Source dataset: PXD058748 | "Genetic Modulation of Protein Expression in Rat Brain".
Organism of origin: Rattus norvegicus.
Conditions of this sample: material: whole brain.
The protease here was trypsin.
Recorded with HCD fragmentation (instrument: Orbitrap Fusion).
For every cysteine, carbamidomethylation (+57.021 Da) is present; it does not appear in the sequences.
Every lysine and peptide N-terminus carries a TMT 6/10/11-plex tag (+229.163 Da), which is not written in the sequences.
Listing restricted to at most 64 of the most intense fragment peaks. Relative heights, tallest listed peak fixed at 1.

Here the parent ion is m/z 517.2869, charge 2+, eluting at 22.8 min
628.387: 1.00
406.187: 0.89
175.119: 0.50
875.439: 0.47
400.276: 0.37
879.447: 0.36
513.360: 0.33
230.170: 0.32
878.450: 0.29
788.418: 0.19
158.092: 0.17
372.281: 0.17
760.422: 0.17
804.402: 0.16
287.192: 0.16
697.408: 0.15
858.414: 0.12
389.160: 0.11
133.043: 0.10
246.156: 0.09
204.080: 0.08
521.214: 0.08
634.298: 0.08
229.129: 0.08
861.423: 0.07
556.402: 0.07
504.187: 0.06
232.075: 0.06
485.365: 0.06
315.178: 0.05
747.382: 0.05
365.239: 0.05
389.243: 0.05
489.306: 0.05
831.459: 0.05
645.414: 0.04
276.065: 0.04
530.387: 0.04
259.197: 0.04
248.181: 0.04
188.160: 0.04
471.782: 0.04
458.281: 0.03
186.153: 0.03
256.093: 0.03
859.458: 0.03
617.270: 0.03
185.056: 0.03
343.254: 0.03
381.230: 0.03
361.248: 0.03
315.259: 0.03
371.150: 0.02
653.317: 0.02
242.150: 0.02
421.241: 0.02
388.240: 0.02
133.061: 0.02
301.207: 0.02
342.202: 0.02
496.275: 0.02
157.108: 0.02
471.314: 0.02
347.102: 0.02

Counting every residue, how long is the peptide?
The peptide has 7 residues.

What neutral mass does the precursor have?
Evaluating 2 × (m/z − 1.00728) gives 1032.559 Da.

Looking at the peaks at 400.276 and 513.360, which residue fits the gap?
It works out to 113.084, which fits leucine or isoleucine (L/I) (residue mass 113.084).

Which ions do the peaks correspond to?
175.119 (y1 +R); 246.156 (y2 +A); 406.187 (y3 +C); 521.214 (y4 +D); 634.298 (y5 +L); 747.382 (y6 +L); 287.192 (b1 +G); 400.276 (b2 +L); 513.360 (b3 +L); 628.387 (b4 +D); 788.418 (b5 +C); 859.458 (b6 +A); 157.108 (y1-H2O); 158.092 (y1-NH3); 229.129 (y2-NH3); 389.160 (y3-NH3); 504.187 (y4-NH3); 617.270 (y5-NH3); 259.197 (a1); 372.281 (a2); 485.365 (a3); 760.422 (a5); 831.459 (a6); 204.080 (internal CA-CO); 232.075 (internal CA); 276.065 (internal DC); 342.202 (internal LLD); 347.102 (internal DCA); 133.043 (immonium C(cam)); 230.170 (whole tag)

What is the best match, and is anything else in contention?
#1 GLLDCAR, probability 0.99